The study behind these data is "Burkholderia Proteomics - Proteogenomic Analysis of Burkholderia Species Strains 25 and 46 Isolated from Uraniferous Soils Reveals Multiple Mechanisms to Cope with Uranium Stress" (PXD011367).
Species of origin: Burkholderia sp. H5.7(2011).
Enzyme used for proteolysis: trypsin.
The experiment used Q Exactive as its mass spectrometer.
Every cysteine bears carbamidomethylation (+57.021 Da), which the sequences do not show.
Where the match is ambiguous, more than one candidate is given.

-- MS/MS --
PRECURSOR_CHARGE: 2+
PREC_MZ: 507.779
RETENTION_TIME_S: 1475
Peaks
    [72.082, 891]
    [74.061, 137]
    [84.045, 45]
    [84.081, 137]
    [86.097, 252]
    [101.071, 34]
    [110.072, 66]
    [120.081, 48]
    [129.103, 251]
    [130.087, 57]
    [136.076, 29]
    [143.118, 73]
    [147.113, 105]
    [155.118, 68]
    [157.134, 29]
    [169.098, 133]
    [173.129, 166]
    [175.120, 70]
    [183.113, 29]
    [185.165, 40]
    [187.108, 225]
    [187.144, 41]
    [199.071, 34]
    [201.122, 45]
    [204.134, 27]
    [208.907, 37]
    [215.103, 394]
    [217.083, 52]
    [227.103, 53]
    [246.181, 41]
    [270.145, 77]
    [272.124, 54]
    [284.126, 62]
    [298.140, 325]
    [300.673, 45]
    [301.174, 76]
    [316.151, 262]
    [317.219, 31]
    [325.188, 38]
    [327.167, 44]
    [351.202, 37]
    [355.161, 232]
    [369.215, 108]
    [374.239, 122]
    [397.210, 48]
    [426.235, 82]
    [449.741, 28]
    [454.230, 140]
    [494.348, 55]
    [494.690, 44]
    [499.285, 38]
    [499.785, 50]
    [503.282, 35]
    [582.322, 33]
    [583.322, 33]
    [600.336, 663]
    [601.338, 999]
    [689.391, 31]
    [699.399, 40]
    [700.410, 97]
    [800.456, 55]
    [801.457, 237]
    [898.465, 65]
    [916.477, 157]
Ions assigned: 147.113 is y1 | 246.181 is y2 | 317.219 is y3 | 374.239 is y4 | 503.282 is y5 | 600.336 is y6 | 300.673 is y6^2+ | 699.399 is y7 | 800.456 is y8 | 215.103 is b2 | 316.151 is b3 | 129.103 is y1-18 | 130.087 is y1-17 | 582.322 is y6-18 | 298.140 is b3-18 | 397.210 is b4-18 | 187.108 is a2 | 173.129 is internal TV-28 | 183.113 is internal TV-18 | 199.071 is internal DT-18 | 201.122 is internal TV | 217.083 is internal DT | 227.103 is internal PE | 284.126 is internal PEG | 355.161 is internal PEGA | 454.230 is internal PEGAV | 72.082 is imm(V) | 74.061 is imm(T) | 84.045 is imm(E-18) | 84.081 is imm(K-17)
Assignment: VDTVPEGAVK
Chance of being right: 99%
Modified residues: none
Formula: C44H75N11O16
Monoisotopic mass: 1013.5393 Da
Intensity explained: 59%
From protein: Uncharacterized protein (WJ96_14240, A0A103AN18)
Residues: 62-71
Neutral mass: 1013.543 Da
Order not shown by the fragments: V1-D2